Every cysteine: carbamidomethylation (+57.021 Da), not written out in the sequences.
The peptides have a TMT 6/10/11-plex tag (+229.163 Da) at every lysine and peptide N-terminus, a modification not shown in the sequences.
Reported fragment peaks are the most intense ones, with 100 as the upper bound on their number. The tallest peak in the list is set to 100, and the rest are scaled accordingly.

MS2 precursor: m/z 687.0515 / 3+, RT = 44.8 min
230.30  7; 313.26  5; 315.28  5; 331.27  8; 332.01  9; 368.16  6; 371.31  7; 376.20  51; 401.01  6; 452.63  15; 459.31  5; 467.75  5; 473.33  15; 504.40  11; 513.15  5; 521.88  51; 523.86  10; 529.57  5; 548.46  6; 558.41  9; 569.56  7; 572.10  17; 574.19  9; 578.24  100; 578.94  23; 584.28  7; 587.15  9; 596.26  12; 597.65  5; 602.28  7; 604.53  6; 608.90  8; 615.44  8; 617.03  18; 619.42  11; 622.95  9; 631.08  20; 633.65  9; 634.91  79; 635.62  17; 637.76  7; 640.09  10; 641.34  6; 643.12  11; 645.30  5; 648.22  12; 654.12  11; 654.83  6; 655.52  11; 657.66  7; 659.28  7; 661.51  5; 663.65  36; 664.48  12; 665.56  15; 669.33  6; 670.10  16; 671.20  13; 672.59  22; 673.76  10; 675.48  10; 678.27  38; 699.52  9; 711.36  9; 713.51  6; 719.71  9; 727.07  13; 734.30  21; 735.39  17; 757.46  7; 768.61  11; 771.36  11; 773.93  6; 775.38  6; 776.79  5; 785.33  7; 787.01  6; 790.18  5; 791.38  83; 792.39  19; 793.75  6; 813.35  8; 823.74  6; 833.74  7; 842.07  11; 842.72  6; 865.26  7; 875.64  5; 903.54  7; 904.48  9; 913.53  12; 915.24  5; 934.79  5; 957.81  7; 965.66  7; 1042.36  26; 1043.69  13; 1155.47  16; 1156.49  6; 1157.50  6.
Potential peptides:
#1 IQLSNQELLGDDQK: confident
Modified residues: only the fixed ones | Elemental formula: C83[13C]8H153N21[15N]2O30 | Calculated monoisotopic mass: 2058.1363 Da | Cleavages seen: 10 of 13 | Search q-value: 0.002 | Protein: Centrosome-associated protein 350 (CEP350, Q5VT06)
Identified fragments: {"y1": 376.20, "y6²⁺": 452.63, "y2": 504.40, "b7²⁺": 521.88, "y8²⁺": 574.19, "b8²⁺": 578.24, "b3": 584.28, "y3": 619.42, "b9²⁺": 634.91, "y9²⁺": 637.76, "b10²⁺": 663.65, "y4": 734.30, "b5": 785.33, "y5": 791.38, "y5 iso1": 792.39, "y6": 904.48, "b6": 913.53, "b7": 1042.36, "b8": 1155.47, "b8 iso1": 1156.49}

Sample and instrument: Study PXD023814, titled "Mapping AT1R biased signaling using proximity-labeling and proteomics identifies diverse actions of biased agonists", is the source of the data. Derived from Homo sapiens. Sample details: material: cells (streptavidin-enriched proximity-labeled proteins); genotype: doxycycline-inducible AT1R-APEX overexpression; extract: biotin-streptavidin enrichment; method: TMT multiplexed labeling, Orbitrap. enzyme=trypsin. The fragments were produced by CID. Expect fragment mass errors of up to 0.5 m/z.